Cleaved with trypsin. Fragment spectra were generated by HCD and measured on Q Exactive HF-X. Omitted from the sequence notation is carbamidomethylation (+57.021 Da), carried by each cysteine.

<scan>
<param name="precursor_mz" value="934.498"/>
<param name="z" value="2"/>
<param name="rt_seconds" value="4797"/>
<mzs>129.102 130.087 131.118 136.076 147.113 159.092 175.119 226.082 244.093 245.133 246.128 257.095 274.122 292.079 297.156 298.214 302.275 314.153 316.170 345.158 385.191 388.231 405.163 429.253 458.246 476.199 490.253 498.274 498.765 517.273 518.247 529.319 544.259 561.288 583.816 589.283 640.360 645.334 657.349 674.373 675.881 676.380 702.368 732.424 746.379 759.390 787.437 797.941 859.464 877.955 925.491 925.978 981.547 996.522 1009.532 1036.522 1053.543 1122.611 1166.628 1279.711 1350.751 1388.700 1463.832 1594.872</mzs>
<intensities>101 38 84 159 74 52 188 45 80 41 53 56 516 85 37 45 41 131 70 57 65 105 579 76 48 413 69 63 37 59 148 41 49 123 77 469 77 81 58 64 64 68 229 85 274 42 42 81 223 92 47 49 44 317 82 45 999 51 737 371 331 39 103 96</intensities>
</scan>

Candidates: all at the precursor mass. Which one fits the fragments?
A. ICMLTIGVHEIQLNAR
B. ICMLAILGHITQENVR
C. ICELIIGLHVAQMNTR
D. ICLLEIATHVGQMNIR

B, sequence ICMLAILGHITQENVR. Number of matched b and y ions: 11 for A, 27 for B, 6 for C and 5 for D.

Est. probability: 99%
Marked peaks: y9 1053.54, y10 1166.63, b3 405.16, b2 274.12, b5 589.28, int CMLA 476.20, y11 1279.71, y12 1350.75, y8 996.52, y6 746.38, b6 702.37, y7 859.46, y1 175.12, b4 518.25, a5 561.29, y3 388.23, y13 1463.83, y14 1594.87, y15(2+) 877.96, y13(2+) 732.42, int CM 292.08, b9 1009.53, y14(2+) 797.94, y5 645.33, int EN 244.09, y10(2+) 583.82, y11(2+) 640.36, int MLAI 429.25, int MLA 316.17, y8-NH3(2+) 490.25, y12(2+) iso1 676.38, y12(2+) 675.88, a6 674.37, y4 517.27, a2 246.13, b10 1122.61, precursor-NH3(2+) 925.98, precursor-H2O(2+) 925.49, int EN-H2O 226.08, y9-NH3 1036.52, int LAI 298.21, int ML 245.13, y8(2+) 498.77